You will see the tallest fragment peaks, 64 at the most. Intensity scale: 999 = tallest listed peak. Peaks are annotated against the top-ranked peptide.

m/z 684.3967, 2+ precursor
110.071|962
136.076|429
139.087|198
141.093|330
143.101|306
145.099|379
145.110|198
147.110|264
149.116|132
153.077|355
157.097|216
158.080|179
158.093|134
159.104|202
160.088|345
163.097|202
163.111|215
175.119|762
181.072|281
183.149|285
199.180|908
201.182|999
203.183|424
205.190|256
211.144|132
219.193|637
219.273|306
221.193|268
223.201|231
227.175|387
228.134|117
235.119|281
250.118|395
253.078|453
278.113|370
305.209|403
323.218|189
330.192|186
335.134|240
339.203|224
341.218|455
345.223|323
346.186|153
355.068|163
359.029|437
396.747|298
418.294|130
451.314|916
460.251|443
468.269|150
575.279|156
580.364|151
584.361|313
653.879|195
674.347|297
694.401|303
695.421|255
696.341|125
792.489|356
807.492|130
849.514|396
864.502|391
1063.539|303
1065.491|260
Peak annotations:
| m/z | ion |
|---|---|
| 451.314 | y1 +K(itraq8) |
| 580.364 | y2 +E |
| 694.401 | y3 +N |
| 807.492 | y4 +L |
| 864.502 | y5 +G |
| 227.175 | b2 +LI |
| 341.218 | b3 +N |
| 199.180 | a2 |
| 136.076 | imm(Y) |
Candidate: LINYGLNEK(itraq8) (prob. 99%)
Elemental formula: C55[13C]7H102N15[15N]O18
Share of listed intensity explained: 19%
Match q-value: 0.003
From protein: RRM domain-containing protein (C7M84_008603, A0A3R7SSF9)
Protein positions: 25-33
Species: Penaeus vannamei
Observed mass: 1366.779 Da
Residues the ladder does not order: none

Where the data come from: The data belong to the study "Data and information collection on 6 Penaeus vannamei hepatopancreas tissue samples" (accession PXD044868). The sample was obtained from Penaeus vannamei. Conditions of this sample: material: hepatopancreas; treatment: white spot syndrome virus infection; time: 12 h post infection. Proteins were cut into peptides with trypsin. Spectra from Q Exactive HF.